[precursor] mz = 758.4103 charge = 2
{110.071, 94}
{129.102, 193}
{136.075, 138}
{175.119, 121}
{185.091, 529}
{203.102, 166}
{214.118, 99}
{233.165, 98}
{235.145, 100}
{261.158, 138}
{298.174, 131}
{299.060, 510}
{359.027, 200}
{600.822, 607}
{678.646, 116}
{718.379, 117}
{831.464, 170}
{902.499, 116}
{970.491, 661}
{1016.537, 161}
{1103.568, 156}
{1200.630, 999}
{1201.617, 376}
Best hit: TTLPSNALNQLTSR
Confidence: near certain, 99%
Not ruled out: none in contention
Modified residues: none | Explained intensity: 55% | Backbone bonds with an ion: 8 of 13 | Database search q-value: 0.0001 | Protein match: Acetolactate synthase catalytic subunit, mitochondrial (ILV2, P07342) | Residues: 266-279 | Organism: Saccharomyces cerevisiae | Observed mass: 1514.806 Da
Ions assigned:
mz,ion
175.12,y1
185.09,b2-H2O
203.10,b2
298.17,b3-H2O
600.82,y11²⁺
718.38,y6
831.46,y7
902.50,y8
1016.54,y9
1103.57,y10
1200.63,y11

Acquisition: The sample is from Saccharomyces cerevisiae. Conditions of this sample: strain: BY4741; material: cells; genotype: NAT3-protein A tagged; treatment: bait Nat3p (NatB); extract: IgG affinity purification of translating ribosomes (sel-TRAP). Proteolysis was carried out with trypsin. MS instrument: Q Exactive | fragmentation: HCD.